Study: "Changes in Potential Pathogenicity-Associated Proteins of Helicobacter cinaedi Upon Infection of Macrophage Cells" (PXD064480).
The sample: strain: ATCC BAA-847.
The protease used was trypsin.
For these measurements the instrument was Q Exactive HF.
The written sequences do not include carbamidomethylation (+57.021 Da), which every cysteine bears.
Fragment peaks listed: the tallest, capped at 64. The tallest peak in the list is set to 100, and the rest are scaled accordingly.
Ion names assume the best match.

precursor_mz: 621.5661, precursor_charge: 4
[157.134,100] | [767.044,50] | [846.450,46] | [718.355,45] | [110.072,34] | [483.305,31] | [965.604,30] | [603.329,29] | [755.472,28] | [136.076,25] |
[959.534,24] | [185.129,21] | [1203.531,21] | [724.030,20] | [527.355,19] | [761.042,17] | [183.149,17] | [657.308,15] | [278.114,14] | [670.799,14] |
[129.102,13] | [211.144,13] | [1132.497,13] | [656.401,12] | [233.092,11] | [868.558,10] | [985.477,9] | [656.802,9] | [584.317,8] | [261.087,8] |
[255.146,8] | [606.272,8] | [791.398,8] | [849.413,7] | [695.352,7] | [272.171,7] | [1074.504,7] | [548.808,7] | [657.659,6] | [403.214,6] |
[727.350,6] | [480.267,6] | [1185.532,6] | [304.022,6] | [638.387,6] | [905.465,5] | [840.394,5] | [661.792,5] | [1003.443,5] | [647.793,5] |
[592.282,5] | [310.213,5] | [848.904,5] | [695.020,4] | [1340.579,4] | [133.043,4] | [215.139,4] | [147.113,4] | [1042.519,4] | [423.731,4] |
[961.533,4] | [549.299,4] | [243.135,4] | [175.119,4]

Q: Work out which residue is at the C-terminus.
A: The residue is arginine (R).

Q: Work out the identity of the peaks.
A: immonium H 110.072, immonium C(cam) 133.043, a2 157.134, y1 175.119, b2 185.129, internal IE-CO 215.139, internal IE 243.135, y2-NH3 255.146, y2 272.171, y3 403.214, y7^2 423.731, y8^2 480.267, y10^2 584.317, y5 603.329, y17^3 695.020, y17^3 M+1 695.352, y6 718.355, y18^3 724.030, y19^3 767.044, y7 846.450, y15^2 905.465, y8 959.534, y16^2 985.477

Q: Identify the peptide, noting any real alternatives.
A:
#1 AIESLCLDREEAHLKDSIMPR (0.99)

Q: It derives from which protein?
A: Argininosuccinate synthase (argG, A0AAI8MPP7), residues 290 to 310.

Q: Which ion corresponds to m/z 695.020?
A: m/z 695.020 represents y17^3, namely the last 17 residues (LCLDREEAHLKDSIMPR), charge 3+.